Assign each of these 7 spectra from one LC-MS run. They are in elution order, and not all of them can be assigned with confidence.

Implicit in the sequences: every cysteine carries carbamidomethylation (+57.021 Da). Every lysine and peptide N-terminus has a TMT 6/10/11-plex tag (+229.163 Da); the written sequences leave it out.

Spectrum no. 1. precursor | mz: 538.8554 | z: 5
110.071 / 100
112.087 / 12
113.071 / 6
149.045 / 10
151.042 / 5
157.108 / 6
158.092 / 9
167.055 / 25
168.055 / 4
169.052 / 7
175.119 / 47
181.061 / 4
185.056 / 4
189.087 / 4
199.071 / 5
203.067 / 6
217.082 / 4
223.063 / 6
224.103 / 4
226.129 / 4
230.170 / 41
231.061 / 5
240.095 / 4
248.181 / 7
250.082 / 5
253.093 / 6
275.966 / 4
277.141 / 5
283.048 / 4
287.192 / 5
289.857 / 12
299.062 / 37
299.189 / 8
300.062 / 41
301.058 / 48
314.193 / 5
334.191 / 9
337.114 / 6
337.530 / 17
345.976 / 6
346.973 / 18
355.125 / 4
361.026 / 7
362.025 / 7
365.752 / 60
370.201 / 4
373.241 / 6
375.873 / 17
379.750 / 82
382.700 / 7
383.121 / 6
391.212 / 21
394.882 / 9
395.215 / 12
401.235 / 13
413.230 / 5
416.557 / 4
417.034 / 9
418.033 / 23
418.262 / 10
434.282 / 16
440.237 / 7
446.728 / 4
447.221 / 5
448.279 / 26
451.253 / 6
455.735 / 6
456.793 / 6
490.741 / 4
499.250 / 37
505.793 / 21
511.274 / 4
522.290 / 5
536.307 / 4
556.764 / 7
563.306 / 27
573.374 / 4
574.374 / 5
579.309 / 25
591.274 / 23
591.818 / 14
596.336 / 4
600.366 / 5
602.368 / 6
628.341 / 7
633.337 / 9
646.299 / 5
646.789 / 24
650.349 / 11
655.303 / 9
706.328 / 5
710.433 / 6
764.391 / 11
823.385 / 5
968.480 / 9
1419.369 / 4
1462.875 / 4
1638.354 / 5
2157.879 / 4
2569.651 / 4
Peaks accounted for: 175.12 is y1, 596.34 is y5, 334.19 is y6++, 391.21 is y7++, 455.74 is y8++, 499.25 is y9++, 556.76 is y10++, 287.19 is b1, 401.24 is b2, 379.75 is b3++, 448.28 is b4++, 299.19 is b4+++, 505.79 is b5++, 337.53 is b5+++, 563.31 is b6++, 375.87 is b6+++, 591.82 is b7++, 394.88 is b7+++, 157.11 is y1-H2O, 158.09 is y1-NH3, 314.19 is y2-NH3, 451.25 is y3-NH3, 226.13 is y3-NH3++, 522.29 is y4-NH3, 579.31 is y5-NH3, 650.35 is y6-NH3, 764.39 is y7-NH3, 382.70 is y7-NH3++, 446.73 is y8-H2O++, 447.22 is y8-NH3++, 490.74 is y9-NH3++, 591.27 is y11-H3PO4++, 655.30 is y12-H3PO4++, 633.34 is b8-H2O++, 373.24 is a2, 185.06 is int(DS-H2O), 189.09 is int(SE-CO), 199.07 is int(SE-H2O), 203.07 is int(DS), 217.08 is int(SE), 231.06 is int(DD), 253.09 is int(HD), 110.07 is immonium H, 112.09 is immonium R-NH3, 230.17 is intact tag, 395.22 is b7+++ isotope
Likeliest peptide: GNKHDDGTQS(ph)DSENAGAHRR (prob. 0.95)

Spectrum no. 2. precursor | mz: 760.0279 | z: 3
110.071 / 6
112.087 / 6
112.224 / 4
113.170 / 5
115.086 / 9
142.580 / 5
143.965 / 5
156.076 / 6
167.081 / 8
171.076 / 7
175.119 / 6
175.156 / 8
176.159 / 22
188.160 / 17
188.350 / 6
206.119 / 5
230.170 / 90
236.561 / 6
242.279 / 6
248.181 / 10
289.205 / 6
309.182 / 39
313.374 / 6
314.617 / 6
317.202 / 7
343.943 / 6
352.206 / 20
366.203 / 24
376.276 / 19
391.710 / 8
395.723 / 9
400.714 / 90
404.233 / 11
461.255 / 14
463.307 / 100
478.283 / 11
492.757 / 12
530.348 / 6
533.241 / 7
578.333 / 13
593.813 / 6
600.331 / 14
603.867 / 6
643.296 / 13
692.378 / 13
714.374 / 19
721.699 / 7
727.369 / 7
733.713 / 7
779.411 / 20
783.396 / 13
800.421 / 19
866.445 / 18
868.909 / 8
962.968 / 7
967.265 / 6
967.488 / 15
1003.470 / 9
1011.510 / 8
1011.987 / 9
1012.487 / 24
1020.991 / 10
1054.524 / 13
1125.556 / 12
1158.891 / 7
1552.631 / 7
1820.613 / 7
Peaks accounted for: 376.28 is y1, 463.31 is y2, 578.33 is y3, 692.38 is y4, 779.41 is y5, 866.45 is y6, 967.49 is y7, 1054.52 is y8, 1125.56 is y9, 317.20 is b1, 404.23 is b2, 461.26 is b3, 309.18 is b4++, 366.20 is b5++, 600.33 is b4-NH3, 714.37 is b5-NH3, 800.42 is b6-H3PO4, 400.71 is b6-H3PO4++, 492.76 is b8-H3PO4++, 289.21 is a1, 727.37 is prec-H3PO4+++, 112.09 is immonium R-NH3, 230.17 is intact tag
Likeliest peptide: SSGRNS(ph)PSAASTSSNDSK (prob. 0.99)

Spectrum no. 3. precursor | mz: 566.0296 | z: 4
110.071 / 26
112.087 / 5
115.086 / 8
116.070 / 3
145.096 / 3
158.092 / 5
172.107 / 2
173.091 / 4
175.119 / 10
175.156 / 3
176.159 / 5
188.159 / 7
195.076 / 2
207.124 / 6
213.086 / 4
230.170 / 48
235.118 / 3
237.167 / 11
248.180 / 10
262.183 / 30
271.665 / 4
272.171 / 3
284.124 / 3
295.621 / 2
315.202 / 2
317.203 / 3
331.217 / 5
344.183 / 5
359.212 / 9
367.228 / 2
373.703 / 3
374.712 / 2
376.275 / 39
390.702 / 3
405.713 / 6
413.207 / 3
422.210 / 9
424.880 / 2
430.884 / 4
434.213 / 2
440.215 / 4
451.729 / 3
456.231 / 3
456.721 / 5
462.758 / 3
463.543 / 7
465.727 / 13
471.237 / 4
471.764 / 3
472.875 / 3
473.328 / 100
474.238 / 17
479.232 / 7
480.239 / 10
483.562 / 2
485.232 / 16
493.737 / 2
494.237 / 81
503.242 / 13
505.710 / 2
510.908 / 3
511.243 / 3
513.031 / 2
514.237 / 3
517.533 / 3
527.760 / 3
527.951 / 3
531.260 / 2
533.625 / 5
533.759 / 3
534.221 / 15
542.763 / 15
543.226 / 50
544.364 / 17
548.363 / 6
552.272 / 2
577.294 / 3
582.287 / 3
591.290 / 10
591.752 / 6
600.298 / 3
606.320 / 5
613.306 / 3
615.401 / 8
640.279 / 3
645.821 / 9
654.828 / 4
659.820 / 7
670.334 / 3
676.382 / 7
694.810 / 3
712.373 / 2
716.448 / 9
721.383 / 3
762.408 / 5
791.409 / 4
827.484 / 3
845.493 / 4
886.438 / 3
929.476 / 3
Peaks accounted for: 376.28 is y1, 473.33 is y2, 237.17 is y2++, 544.36 is y3, 615.40 is y4, 716.45 is y5, 845.49 is y6, 359.21 is b1, 474.24 is b2, 531.26 is b3, 344.18 is b4++, 543.23 is b8++, 591.75 is b9++, 640.28 is b10++, 472.88 is b11+++, 827.48 is y6-H2O, 456.23 is b2-H2O, 670.33 is b4-NH3, 422.21 is b6-H3PO4++, 465.73 is b7-H3PO4++, 505.71 is b7-H2O++, 494.24 is b8-H3PO4++, 534.22 is b8-H2O++, 542.76 is b9-H3PO4++, 591.29 is b10-H3PO4++, 659.82 is b11-H3PO4++, 331.22 is a1, 145.10 is int(TA-CO), 173.09 is int(TA), 207.12 is int(PH-CO), 235.12 is int(PH), 110.07 is immonium H, 112.09 is immonium R-NH3, 230.17 is intact tag
Likeliest peptide: EDGRSS(ph)SGPPHETAAPK (prob. 0.50) or EDGRS(ph)SSGPPHETAAPK (prob. 0.35) or EDGRSSS(ph)GPPHETAAPK (prob. 0.10)
Positional isomers that this scan does not fully resolve.

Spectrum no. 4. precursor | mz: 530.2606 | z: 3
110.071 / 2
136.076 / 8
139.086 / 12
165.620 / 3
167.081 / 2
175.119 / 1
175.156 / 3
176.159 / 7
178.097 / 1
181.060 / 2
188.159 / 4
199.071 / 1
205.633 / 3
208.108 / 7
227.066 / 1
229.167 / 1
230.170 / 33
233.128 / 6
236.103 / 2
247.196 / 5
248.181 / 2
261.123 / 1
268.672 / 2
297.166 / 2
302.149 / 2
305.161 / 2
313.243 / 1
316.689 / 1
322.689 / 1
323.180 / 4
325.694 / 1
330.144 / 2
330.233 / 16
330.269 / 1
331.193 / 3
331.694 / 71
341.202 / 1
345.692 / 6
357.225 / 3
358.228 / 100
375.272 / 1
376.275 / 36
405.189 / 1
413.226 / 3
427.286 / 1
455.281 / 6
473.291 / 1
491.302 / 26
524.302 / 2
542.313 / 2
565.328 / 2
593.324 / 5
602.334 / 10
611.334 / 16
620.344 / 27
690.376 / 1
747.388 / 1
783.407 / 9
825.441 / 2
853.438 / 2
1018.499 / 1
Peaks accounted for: 376.28 is y1, 491.30 is y2, 620.34 is y3, 783.41 is y4, 358.23 is b1, 455.28 is b2, 542.31 is b3, 473.29 is y2-H2O, 602.33 is y3-H2O, 524.30 is b3-H2O, 611.33 is b4-H3PO4, 330.23 is a1, 427.29 is a2, 233.13 is int(PY-CO), 261.12 is int(PY), 136.08 is immonium Y, 230.17 is intact tag
Likeliest peptide: QPSS(ph)PYEDK (prob. 0.98)

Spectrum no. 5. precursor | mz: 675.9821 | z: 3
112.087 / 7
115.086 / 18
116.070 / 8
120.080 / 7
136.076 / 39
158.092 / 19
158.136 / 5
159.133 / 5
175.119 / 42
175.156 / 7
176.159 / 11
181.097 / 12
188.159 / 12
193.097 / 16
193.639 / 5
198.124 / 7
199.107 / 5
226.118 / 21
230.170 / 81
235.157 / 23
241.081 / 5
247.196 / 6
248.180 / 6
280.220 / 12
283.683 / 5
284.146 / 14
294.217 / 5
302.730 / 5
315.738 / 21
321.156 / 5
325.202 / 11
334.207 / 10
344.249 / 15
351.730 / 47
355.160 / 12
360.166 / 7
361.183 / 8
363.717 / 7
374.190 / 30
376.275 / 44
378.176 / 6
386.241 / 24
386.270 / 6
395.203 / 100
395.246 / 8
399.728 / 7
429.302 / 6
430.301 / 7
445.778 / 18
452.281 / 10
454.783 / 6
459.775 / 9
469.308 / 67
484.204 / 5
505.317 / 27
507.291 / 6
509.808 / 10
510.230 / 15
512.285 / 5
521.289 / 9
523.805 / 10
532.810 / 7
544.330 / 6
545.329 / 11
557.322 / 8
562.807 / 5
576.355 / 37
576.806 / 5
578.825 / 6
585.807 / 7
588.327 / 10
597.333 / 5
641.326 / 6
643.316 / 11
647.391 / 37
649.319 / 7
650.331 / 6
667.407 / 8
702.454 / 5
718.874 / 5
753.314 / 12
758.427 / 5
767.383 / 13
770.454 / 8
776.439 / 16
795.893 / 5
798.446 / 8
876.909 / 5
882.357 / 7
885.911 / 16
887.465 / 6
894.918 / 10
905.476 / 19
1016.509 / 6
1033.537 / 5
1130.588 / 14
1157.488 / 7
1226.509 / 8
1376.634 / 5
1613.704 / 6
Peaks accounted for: 175.12 is y1, 395.20 is y3, 510.23 is y4, 753.31 is y6, 882.36 is y7, 1157.49 is y9, 294.22 is b1++, 702.45 is b2, 351.73 is b2++, 158.09 is y1-NH3, 321.16 is y2-NH3, 378.18 is y3-NH3, 1226.51 is y10-H3PO4, 386.24 is b3-H3PO4++, 459.78 is b4-H3PO4++, 523.81 is b5-H3PO4++, 588.33 is b6-H3PO4++, 767.38 is b9-H3PO4++, 795.89 is b10-H3PO4++, 643.32 is prec-H3PO4+++, 112.09 is immonium R-NH3, 120.08 is immonium F, 136.08 is immonium Y, 230.17 is intact tag
Likeliest peptide: KDS(ph)FQENEDGYR (prob. 0.99)

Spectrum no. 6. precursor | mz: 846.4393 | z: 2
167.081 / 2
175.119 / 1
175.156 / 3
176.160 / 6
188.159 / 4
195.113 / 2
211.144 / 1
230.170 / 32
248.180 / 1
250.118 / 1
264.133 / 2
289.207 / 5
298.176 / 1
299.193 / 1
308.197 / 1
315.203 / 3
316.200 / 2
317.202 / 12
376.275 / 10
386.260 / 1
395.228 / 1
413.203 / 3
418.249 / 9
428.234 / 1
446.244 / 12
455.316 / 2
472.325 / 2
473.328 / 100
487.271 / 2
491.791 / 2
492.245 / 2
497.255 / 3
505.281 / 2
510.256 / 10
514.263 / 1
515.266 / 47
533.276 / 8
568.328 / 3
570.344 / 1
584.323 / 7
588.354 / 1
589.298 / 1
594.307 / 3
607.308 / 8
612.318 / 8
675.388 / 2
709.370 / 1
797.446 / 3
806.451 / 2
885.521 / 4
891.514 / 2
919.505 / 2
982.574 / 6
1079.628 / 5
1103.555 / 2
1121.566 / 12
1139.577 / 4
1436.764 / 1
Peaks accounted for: 376.28 is y1, 473.33 is y2, 588.35 is y3, 675.39 is y4, 885.52 is y6, 982.57 is y7, 491.79 is y7++, 1079.63 is y8, 317.20 is b1, 446.24 is b2, 455.32 is y2-H2O, 570.34 is y3-H2O, 428.23 is b2-H2O, 515.27 is b3-H3PO4, 612.32 is b4-H3PO4, 709.37 is b5-H3PO4, 919.51 is b7-H3PO4, 1121.57 is b9-H3PO4, 289.21 is a1, 418.25 is a2, 797.45 is prec-H3PO4++, 195.11 is int(PP), 211.14 is int(PL), 298.18 is int(PLS), 308.20 is int(PPL), 395.23 is int(PPLS), 413.20 is int(PLSD), 510.26 is int(PPLSD), 607.31 is int(PPPLSD), 230.17 is intact tag
Likeliest peptide: SES(ph)PPPLSDPK (prob. 0.99)

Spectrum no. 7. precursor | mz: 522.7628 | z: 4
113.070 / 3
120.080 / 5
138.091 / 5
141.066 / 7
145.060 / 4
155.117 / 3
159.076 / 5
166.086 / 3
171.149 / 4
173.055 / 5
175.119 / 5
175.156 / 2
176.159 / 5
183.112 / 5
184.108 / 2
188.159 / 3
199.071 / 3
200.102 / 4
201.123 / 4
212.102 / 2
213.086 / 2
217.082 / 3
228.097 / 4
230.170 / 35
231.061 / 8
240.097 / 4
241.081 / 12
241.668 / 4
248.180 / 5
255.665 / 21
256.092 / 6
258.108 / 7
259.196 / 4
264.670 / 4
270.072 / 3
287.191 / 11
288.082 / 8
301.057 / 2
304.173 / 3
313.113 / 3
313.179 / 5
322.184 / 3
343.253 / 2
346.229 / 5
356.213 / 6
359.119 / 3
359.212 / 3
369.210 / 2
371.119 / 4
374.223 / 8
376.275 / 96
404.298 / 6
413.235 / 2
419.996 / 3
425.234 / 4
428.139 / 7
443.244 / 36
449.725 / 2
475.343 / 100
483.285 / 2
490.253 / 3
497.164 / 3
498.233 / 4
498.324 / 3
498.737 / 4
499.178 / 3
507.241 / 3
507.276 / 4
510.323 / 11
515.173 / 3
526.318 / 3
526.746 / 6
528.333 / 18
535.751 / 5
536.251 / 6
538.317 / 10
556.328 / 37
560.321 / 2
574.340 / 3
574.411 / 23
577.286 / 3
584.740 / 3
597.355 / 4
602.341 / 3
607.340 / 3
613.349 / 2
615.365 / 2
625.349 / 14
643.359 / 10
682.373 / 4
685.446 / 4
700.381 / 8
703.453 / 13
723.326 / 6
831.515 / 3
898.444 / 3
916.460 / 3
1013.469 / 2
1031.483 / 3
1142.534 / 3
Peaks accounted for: 376.28 is y1, 475.34 is y2, 574.41 is y3, 703.45 is y4, 831.52 is y5, 287.19 is b1, 374.22 is b2, 685.45 is y4-H2O, 356.21 is b2-H2O, 443.24 is b3-H3PO4, 556.33 is b4-H3PO4, 643.36 is b5-H3PO4, 723.33 is b5-H2O, 700.38 is b6-H3PO4, 916.46 is b8-H3PO4, 1031.48 is b9-H3PO4, 259.20 is a1, 346.23 is a2, 141.07 is int(GT-H2O), 145.06 is int(SG), 159.08 is int(GT), 173.06 is int(DG), 183.11 is int(LS-H2O), 199.07 is int(TD-H2O), 200.10 is int(AQ), 201.12 is int(LS), 217.08 is int(TD), 231.06 is int(DD), 240.10 is int(QE-H2O), 258.11 is int(QE), 288.08 is int(DDG), 359.12 is int(DDGA), 230.17 is intact tag
Likeliest peptide: GSS(ph)LSGTDDGAQEVVK (prob. 0.85) or GSSLS(ph)GTDDGAQEVVK (prob. 0.10)
Positional isomers that this scan does not fully resolve.

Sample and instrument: Origin (species): Homo sapiens. Conditions of this sample: strain: KKU-213; material: biliary tract cancer cells; extract: IMAC phosphopeptide enrichment. The proteins were cleaved with trypsin. The instrument used was Q Exactive.